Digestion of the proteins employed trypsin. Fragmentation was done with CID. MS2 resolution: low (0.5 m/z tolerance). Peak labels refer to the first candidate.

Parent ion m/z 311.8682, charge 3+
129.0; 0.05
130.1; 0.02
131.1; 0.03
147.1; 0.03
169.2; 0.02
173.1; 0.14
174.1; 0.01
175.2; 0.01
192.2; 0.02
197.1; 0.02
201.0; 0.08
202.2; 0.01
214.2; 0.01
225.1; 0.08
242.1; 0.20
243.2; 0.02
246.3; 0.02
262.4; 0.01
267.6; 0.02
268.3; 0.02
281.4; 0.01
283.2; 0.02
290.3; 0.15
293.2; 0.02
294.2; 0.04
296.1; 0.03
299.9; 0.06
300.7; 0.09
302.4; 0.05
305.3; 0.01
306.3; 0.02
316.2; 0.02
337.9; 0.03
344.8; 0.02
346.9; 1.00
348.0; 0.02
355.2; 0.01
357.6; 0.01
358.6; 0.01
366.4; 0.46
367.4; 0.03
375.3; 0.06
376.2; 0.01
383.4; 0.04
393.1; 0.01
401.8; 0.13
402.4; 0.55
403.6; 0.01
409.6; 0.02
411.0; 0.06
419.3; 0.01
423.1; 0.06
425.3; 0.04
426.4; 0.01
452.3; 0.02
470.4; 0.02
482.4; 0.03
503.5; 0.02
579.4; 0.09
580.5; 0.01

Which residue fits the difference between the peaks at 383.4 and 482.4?
Observed 99.0, residue mass 99.1, matched to valine (V).

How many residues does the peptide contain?
It contains 8 residues.

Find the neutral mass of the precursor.
(m/z − 1.00728) × 3 = 932.583 Da.

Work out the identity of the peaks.
y1 147.1, y3 383.4, y4 482.4, y5 579.4, y5++ 290.3, y6++ 346.9, y7++ 411.0, b2 242.1, b6++ 344.8, b2-NH3 225.1, y5 13C 580.5

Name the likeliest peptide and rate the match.
LQLPVHVK
Match confidence: 0.99

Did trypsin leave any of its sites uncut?
Missed sites: 0.

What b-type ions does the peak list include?
b2 and b6.